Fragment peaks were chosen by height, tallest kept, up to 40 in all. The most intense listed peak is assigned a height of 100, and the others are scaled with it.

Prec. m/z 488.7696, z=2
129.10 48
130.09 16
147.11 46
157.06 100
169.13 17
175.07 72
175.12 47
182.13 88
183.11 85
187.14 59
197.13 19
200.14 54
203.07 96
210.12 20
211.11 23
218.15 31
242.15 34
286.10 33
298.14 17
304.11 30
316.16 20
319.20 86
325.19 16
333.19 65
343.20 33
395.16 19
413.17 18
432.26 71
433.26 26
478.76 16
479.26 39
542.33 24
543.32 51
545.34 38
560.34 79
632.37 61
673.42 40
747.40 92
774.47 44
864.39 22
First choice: SDTIQITAK
Match probability: 99%
Competing matches: none close
Modifications: none
Elemental formula: C41H73N11O16
Theoretical neutral mass: 975.5237 Da
Error: +1.0 ppm
Explained intensity: 44%
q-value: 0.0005
Precursor neutral mass: 975.525 Da
Specificity: one end was not made by the enzyme
Marked peaks:
129.10 48 y1-H2O
130.09 16 y1-NH3
147.11 46 y1
157.06 100 unknown
169.13 17 unknown
175.07 72 a2
175.12 47 unknown
182.13 88 unknown
183.11 85 unknown
187.14 59 unknown
197.13 19 unknown
200.14 54 y2-H2O
203.07 96 b2
210.12 20 unknown
211.11 23 unknown
218.15 31 y2
242.15 34 unknown
286.10 33 b3-H2O
298.14 17 unknown
304.11 30 b3
316.16 20 unknown
319.20 86 y3
325.19 16 int TIQ-H2O
333.19 65 unknown
343.20 33 int TIQ
395.16 19 unknown
413.17 18 unknown
432.26 71 unknown
433.26 26 unknown
478.76 16 unknown
479.26 39 unknown
542.33 24 y5-H2O
543.32 51 y5-NH3
545.34 38 unknown
560.34 79 y5
632.37 61 unknown
673.42 40 y6
747.40 92 unknown
774.47 44 y7
864.39 22 unknown

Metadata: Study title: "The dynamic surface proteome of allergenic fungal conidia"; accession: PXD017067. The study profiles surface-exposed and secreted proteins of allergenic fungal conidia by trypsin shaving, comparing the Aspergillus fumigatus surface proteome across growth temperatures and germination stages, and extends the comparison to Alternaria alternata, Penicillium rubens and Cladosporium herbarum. The sample: material: resting conidia. Protease used: trypsin. The instrument was Q Exactive.